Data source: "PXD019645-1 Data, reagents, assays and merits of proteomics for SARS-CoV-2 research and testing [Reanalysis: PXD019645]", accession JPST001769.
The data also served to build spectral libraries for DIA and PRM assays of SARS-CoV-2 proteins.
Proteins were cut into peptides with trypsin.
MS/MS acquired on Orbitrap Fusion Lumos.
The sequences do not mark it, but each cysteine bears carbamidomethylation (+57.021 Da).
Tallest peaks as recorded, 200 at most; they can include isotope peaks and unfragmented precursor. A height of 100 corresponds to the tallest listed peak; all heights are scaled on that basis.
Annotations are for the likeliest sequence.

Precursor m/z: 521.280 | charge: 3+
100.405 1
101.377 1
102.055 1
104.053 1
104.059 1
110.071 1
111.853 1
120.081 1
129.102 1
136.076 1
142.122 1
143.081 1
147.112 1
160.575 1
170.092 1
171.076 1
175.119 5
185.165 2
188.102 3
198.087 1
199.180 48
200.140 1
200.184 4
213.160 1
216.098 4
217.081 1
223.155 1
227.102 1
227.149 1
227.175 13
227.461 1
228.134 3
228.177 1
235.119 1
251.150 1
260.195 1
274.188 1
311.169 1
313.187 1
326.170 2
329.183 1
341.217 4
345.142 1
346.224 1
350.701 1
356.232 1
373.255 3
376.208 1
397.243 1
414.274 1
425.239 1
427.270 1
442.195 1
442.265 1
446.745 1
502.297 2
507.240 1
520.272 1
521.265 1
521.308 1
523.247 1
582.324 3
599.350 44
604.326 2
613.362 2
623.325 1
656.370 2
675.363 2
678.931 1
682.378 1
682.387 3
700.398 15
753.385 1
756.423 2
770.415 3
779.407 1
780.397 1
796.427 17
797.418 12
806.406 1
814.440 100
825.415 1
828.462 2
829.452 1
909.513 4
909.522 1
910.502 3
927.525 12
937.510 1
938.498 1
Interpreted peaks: 147.112 y1; 260.195 y2; 604.326 y5; 675.363 y6; 806.406 y7; 356.232 b3; 427.270 b4; 756.423 b7; 129.102 y1-H2O; 329.183 y6-H2O^2; 102.055 imm E; 104.053 imm M
Assignment: KVQALSEMASEQLK (confidence 60%)
Neutral mass: 1560.818 Da
Looks chimeric with: IINTPEVVR (2+), giving 175.119 y1; 227.175 b2; 274.188 y2; 341.217 b3; 373.255 y3; 442.265 b4; 502.297 y4; 599.350 y5; 700.398 y6; 814.440 y7; 927.525 y8